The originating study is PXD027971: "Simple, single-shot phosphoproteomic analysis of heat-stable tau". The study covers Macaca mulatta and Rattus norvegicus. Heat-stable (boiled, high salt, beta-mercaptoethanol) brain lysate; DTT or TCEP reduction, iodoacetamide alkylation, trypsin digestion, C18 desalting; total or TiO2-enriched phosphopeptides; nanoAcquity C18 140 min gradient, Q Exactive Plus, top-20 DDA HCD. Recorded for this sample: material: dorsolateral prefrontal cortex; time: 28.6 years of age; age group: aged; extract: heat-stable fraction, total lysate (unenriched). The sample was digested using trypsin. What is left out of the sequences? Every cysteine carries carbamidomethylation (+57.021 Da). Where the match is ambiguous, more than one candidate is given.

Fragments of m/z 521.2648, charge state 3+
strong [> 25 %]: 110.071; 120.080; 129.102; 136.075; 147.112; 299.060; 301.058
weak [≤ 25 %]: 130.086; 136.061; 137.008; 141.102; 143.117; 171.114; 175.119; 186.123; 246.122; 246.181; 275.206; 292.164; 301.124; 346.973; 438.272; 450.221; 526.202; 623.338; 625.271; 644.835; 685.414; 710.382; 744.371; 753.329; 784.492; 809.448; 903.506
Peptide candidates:
1) SWHDVQVSNAYKK: very strong, 99%
Theoretical neutral mass: 1560.7685 Da | Precursor error: +2.6 ppm | Source protein: TPD52 like 2 (TPD52L2, A0A1D5QXB8) | Position in protein: 242-254 | Observed mass: 1560.773 Da
Ions assigned: {"110.071": "H immonium", "129.102": "y1-H2O", "130.086": "y1-NH3", "136.075": "Y immonium", "147.112": "y1", "246.122": "a2", "275.206": "y2", "438.272": "y3", "526.202": "b4", "625.271": "b5", "644.835": "y11++", "710.382": "y6", "753.329": "b6", "809.448": "y7"}